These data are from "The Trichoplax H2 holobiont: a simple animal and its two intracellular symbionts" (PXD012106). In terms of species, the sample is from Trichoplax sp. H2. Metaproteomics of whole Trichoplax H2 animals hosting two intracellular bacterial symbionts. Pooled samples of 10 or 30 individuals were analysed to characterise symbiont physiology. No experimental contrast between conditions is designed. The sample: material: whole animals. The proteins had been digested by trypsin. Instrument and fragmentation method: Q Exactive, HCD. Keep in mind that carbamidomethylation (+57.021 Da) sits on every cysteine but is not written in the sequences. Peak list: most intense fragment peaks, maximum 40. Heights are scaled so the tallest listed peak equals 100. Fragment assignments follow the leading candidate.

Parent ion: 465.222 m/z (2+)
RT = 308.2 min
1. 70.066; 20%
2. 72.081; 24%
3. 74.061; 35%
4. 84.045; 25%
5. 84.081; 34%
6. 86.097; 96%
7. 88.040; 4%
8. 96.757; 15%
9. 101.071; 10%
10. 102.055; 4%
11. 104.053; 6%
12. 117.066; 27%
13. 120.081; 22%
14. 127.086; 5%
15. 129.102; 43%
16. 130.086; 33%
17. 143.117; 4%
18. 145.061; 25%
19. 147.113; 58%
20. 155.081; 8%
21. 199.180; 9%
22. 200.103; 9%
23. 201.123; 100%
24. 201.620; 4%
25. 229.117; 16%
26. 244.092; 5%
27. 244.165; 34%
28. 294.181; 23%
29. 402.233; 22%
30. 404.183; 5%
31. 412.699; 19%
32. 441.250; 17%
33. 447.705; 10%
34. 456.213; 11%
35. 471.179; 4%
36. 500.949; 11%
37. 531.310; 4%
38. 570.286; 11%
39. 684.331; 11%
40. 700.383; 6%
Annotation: y1 (147.113), y2 (294.181), y3 (441.250), y4 (570.286), y5 (684.331), b2 (145.061), y1-H2O (129.102), y1-NH3 (130.086), y7-H2O++ (412.699), b5-H2O (471.179), a2 (117.066), p-H2O++ (456.213), imm. T (74.061), imm. E-H2O (84.045), imm. K-NH3 (84.081), imm. E (102.055), imm. F (120.081)
Top hit: SGTNEFFK, probability 99%
Monoisotopic mass: 928.4290 Da | Intensity explained: 48% | Cleavages seen: 6 of 7 | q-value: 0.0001 | From protein: Histidine kinase/HSP90-like ATPase domain-containing protein (TRIADDRAFT_64388, B3SC78) | Neutral mass: 928.429 Da